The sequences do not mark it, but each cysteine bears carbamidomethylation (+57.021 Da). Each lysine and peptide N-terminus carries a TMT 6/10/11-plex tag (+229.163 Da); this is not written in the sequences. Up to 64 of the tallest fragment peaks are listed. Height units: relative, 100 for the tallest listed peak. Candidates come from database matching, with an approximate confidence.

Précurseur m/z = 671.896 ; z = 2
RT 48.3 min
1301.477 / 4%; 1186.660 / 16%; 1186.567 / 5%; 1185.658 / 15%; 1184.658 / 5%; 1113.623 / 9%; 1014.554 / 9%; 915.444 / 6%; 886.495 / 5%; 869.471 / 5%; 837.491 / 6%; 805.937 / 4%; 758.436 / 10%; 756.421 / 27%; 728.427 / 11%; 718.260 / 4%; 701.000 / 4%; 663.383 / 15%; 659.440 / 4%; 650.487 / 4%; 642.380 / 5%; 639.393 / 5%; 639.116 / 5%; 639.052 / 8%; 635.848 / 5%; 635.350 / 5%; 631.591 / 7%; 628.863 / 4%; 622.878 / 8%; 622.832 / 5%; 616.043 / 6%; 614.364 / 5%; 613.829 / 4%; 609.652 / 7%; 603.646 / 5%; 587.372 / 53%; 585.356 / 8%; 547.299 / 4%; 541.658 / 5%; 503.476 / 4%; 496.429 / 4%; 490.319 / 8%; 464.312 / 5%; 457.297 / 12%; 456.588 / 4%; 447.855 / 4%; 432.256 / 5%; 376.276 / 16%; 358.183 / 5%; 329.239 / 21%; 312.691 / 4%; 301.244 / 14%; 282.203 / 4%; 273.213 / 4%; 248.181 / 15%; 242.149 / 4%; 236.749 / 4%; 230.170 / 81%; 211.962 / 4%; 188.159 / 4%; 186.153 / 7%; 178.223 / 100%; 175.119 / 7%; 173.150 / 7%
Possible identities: {"VQQGNPGGK": "very strong, 99%"}
PTMs: only the fixed ones
Intensity explained: 45%
Backbone bonds with an ion: 7 of 8
From protein: Lipoma-preferred partner homolog (Lpp, Q8BFW7)
Residues: 101-109
Interpreted peaks: 230.17: intact tag, 301.24: a1, 329.24: b1, 376.28: y1, 457.30: b2, 490.32: y3, 585.36: b3, 587.37: y4, 642.38: b4, 663.38: precursor-NH3++, 728.43: a5, 756.42: b5, 758.44: y6, 869.47: y7-NH3, 886.50: y7, 1014.55: y8

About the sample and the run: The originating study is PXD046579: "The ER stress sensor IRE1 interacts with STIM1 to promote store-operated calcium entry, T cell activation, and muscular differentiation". The sample material stems from Mus musculus. Experimental condition: strain: mouse embryonic fibroblasts; material: cells; medium: 25 mM glucose medium; extract: Fe-NTA phosphopeptide enrichment; mixed genotypes: IRE1 knockout and IRE1 knockout with IRE1-HA re-expression. The peptides result from digestion with trypsin. Fragmentation was carried out by HCD, with Orbitrap Fusion Lumos as the instrument.